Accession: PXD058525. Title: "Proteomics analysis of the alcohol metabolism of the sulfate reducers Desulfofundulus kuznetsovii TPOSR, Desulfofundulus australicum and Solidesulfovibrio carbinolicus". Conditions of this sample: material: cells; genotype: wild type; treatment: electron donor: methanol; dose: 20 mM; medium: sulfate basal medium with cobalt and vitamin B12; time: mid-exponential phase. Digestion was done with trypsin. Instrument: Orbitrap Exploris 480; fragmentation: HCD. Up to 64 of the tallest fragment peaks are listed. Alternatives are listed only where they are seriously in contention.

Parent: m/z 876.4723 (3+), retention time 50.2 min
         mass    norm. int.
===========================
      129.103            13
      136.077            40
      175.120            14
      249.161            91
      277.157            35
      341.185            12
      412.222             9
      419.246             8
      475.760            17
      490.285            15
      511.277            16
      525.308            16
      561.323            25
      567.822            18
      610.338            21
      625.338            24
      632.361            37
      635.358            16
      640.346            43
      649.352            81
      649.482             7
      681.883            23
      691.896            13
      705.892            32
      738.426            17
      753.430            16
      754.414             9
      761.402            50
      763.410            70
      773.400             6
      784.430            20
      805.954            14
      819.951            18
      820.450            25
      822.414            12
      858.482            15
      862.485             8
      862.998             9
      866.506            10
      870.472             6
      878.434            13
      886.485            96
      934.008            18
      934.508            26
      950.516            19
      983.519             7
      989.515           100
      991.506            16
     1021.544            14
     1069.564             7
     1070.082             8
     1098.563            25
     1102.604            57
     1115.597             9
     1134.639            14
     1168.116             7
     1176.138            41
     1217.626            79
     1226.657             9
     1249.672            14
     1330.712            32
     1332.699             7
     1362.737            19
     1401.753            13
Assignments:
- y1 +R, 175.120
- y3 +MI, 419.246
- y4 +A, 490.285
- y5 +A, 561.323
- y6 +A, 632.361
- y7 +E, 761.402
- y9 +ID, 989.515
- y10 +L, 1102.604
- y11 +D, 1217.626
- y12 +I, 1330.712
- y13 +A, 1401.753
- y19^2+, 1070.082
- y21^2+ +PD, 1176.138
- b2 +YL, 277.157
- b6, 773.400
- b7 +L, 886.485
- b9 +PD, 1098.563
- b10 +K, 1226.657
- b11^2+ +A, 649.352
- b12^2+ +I, 705.892
- b13^2+ +D, 763.410
- b14^2+ +L, 819.951
- b16^2+ +ID, 934.008
- b19^2+ +EAA, 1069.564
- b11-H2O^2+, 640.346
- a2, 249.161
- parent-H2O^3+, 870.472
- int PDK, 341.185
- int PDKA, 412.222
- int PDKAI, 525.308
- int PDRQL, 610.338
- imm Y, 136.077
- b14^2+ isotope, 820.450
- b16^2+ isotope, 934.508
Potential peptides: {"YLPDRQLPDKAIDLIDEAAAMIR": 0.99}
Error: +6.2 ppm | Explained intensity: 74% | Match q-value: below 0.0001 | Observed mass: 2626.395 Da | Order not shown by the fragments: Y1-L2, P3-D4, R5-Q6, P8-D9, I15-D16, M21-I22